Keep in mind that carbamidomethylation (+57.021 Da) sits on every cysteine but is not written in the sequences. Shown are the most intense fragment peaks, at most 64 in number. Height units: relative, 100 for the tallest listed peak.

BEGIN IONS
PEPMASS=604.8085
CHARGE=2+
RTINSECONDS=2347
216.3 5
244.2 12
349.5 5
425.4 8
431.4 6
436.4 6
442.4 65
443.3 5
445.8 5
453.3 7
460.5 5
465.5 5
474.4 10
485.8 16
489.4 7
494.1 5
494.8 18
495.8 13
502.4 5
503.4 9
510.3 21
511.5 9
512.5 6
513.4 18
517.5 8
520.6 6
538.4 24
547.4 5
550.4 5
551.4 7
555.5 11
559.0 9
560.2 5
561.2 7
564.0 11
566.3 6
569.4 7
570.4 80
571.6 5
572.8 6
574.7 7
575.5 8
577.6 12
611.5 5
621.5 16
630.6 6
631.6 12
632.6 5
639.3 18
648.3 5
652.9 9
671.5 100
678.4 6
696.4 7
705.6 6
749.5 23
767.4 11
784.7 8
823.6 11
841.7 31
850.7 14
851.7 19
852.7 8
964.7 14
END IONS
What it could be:
- GYM[Oxidation]GLTGAPGLR | 0.99
Modified residues: oxidation on M3 | Chemical formula: C52H85N15O16S | Calculated monoisotopic mass: 1207.6019 Da | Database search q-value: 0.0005 | Source protein: Viking, isoform A (vkg, Q9VMV5) | Residues: 1484-1495 | Protein's organism: Drosophila melanogaster | Precursor neutral mass: 1207.602 Da | Stretches of unproven order: G1-Y2, G4-L5, P9-R12
Fragment assignments: 425.4 y_4-NH3 or b_4, 442.4 y_4, 443.3 y_4 M+1, 494.8 y_10^2, 510.3 a_5, 513.4 y_5, 538.4 b_5, 570.4 y_6, 571.6 y_6 M+1, 639.3 b_6, 671.5 y_7, 678.4 b_7-H2O, 696.4 b_7, 767.4 b_8, 841.7 y_9

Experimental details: Species: Drosophila melanogaster. Experimental condition: strain: S2; material: cells, immunoprecipitated gel band. Digestion of the proteins employed trypsin. Spectra were acquired by CID fragmentation; the instrument was LTQ Orbitrap Elite. MS2 resolution: low (0.5 m/z tolerance).